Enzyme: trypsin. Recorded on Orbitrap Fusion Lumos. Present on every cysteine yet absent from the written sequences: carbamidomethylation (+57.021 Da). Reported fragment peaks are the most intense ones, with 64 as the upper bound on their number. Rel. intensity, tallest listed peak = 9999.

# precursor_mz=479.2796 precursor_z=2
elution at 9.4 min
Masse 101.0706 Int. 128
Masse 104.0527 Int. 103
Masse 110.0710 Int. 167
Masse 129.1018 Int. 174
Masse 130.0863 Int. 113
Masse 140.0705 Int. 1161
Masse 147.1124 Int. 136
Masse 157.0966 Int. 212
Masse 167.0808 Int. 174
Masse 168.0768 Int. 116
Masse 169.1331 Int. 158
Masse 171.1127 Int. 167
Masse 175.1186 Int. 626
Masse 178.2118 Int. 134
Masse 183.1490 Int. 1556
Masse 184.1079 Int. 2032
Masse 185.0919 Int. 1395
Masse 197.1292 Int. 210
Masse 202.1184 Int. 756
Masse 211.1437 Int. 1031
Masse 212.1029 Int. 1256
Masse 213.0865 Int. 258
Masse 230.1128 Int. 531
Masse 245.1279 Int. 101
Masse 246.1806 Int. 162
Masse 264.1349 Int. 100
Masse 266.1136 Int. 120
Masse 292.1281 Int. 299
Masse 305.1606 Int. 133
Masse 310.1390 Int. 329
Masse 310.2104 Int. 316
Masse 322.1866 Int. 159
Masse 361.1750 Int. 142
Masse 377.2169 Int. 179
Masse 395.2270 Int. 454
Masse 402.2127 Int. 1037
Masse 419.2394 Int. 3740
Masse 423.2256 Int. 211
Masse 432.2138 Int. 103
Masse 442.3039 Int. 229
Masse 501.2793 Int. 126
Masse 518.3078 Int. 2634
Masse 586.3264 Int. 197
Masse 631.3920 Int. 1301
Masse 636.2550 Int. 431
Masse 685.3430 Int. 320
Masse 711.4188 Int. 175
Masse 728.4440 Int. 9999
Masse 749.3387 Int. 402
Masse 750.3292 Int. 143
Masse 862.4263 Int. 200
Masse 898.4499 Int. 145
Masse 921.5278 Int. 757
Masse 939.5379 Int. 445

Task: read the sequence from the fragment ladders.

The 2+ precursor ion, m/z 479.2796, has neutral mass 956.545 Da.

y ions read from the C-terminal end; the starting point is water plus a proton (19.018):
y1 175.1186: +156.1008 = R
y2 322.1866: +147.0680 = F
y3 419.2394: +97.0528 = P
y4 518.3078: +99.0684 = V
y5 631.3920: +113.0842 = L/I
y6 728.4440: +97.0520 = P
Remainder from the last y ion to MH+: 229.11 = possibly Q + T (order not shown)

Together the steps give <gap 229.11>PLVPFR, with each open stretch written as its mass. Any L could be I.

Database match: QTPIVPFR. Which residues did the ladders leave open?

QT accounts for the 229.11 gap (calc. 229.106).
Whole peptide: calculated 956.544 Da, measured 956.545.

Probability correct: 99%
Peak annotations: 101.0706: a1 | 169.1331: int. VP-CO | 175.1186: y1 | 183.1490: int. PI-CO | 197.1292: int. VP | 202.1184: a2 | 211.1437: int. PI | 212.1029: b2-H2O | 213.0865: b2-NH3 | 230.1128: b2 | 245.1279: int. PF | 305.1606: y2-NH3 | 310.1390: b3-NH3 | 310.2104: int. PIV | 322.1866: y2 | 402.2127: y3-NH3 | 419.2394: y3 | 423.2256: b4-NH3 | 501.2793: y4-NH3 | 518.3078: y4 | 631.3920: y5 | 711.4188: y6-NH3 | 728.4440: y6